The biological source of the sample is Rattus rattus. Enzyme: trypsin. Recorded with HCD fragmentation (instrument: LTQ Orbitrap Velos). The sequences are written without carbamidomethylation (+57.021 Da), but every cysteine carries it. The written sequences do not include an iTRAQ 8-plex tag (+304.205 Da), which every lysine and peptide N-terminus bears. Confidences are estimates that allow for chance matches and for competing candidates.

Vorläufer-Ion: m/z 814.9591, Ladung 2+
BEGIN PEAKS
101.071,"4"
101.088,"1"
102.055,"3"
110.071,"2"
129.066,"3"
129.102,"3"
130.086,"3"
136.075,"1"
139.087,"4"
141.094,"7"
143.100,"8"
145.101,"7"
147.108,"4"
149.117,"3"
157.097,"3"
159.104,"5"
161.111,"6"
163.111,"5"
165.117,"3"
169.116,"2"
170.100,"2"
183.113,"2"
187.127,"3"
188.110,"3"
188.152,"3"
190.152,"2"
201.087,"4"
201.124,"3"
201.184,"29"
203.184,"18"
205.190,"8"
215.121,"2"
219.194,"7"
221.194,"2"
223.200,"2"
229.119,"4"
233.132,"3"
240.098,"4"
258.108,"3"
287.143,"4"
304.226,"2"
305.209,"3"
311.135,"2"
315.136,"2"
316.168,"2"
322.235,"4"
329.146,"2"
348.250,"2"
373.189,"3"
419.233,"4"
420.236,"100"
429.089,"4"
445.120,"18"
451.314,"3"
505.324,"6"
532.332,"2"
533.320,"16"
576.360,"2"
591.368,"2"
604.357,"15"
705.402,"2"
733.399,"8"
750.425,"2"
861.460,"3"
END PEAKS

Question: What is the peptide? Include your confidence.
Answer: {"DIAEQLGM[Oxidation]K": "99%"}

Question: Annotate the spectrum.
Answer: 451.314 is y1, 420.236 is b1, 533.320 is b2, 604.357 is b3, 733.399 is b4, 861.460 is b5, 591.368 is y3-CH4SO, 505.324 is a2, 576.360 is a3, 705.402 is a4, 311.135 is int. AEQ-H2O, 329.146 is int. AEQ, 101.071 is Q immonium, 102.055 is E immonium, 305.209 is intact tag

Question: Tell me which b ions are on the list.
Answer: b1, b2, b3, b4 and b5.

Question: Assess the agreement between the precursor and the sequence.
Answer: Compared with the calculated m/z (814.9605), the error amounts to -1.7 ppm.